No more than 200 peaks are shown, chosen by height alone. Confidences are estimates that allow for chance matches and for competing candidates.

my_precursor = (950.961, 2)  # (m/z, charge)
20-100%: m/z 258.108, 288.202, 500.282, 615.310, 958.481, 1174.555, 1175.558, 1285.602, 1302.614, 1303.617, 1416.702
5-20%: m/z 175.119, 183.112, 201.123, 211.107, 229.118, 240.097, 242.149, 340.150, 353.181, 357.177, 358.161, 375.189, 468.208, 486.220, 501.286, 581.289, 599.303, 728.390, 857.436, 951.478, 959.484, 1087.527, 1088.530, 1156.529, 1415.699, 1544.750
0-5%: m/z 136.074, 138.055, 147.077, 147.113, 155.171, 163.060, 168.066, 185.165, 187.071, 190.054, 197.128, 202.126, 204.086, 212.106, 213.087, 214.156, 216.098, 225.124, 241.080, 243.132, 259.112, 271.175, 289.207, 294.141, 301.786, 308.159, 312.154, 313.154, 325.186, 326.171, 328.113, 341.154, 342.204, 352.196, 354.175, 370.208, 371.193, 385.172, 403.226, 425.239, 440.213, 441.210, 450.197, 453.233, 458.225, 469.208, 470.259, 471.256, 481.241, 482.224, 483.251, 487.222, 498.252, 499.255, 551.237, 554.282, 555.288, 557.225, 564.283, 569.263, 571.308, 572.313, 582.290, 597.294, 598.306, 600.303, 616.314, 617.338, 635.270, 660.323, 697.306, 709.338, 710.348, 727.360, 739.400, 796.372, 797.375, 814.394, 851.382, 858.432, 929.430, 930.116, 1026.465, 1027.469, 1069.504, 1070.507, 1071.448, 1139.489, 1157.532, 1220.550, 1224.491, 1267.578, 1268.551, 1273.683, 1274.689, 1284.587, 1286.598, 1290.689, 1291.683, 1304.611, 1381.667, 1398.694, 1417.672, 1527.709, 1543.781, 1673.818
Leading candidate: EVEQLQSETEIDPDLR, high, 99%
Mods: none; Elemental formula: C79H129N21O33; Share of listed intensity explained: 80%; Backbone bonds with an ion: 14 of 15; Taxon: Sordaria macrospora; Measured neutral mass: 1899.907 Da; Stretches of unproven order: E1-V2
Matched peaks: 175.119 [y1] | 201.123 [a2] | 202.126 [a2 isotope] | 211.107 [b2-H2O] | 213.087 [int DP] | 214.156 [int QL-CO] | 216.098 [int QS] | 225.124 [int EI-H2O] | 229.118 [b2] | 240.097 [int EQ-H2O] | 242.149 [int QL] | 243.132 [int EI] | 258.108 [int EQ] | 259.112 [int EQ isotope] | 271.175 [y2-NH3] | 288.202 [y2] | 289.207 [y2 isotope] | 326.171 [int IDP] | 328.113 [int DPD] | 340.150 [b3-H2O] | 341.154 [b3-H2O isotope] | 353.181 [int EQL-H2O] | 357.177 [int VEQ] | 358.161 [b3] | 370.208 [int QLQ] | 371.193 [int EQL] | 403.226 [y3] | 458.225 [a4] | 468.208 [b4-H2O] | 469.208 [b4-H2O isotope] | 470.259 [int VEQL] | 483.251 [y4-NH3] | 486.220 [b4] | 487.222 [b4 isotope] | 500.282 [y4] | 501.286 [y4 isotope] | 571.308 [a5] | 572.313 [a5 isotope] | 581.289 [b5-H2O] | 582.290 [b5-H2O isotope] | 597.294 [y5-H2O] | 599.303 [b5] | 600.303 [b5 isotope] | 615.310 [y5] | 616.314 [y5 isotope] | 727.360 [b6] | 728.390 [y6] | 814.394 [b7] | 857.436 [y7] | 858.432 [y7 isotope] | 958.481 [y8] | 959.484 [y8 isotope] | 1026.465 [b9-H2O] | 1027.469 [b9-H2O isotope] | 1087.527 [y9] | 1088.530 [y9 isotope] | 1174.555 [y10] | 1175.558 [y10 isotope] | 1302.614 [y11] | 1303.617 [y11 isotope] | 1304.611 [y11 2nd isotope] | 1415.699 [y12] | 1416.702 [y12 isotope]

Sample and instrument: The specimen is from Sordaria macrospora. The proteins had been digested by trypsin.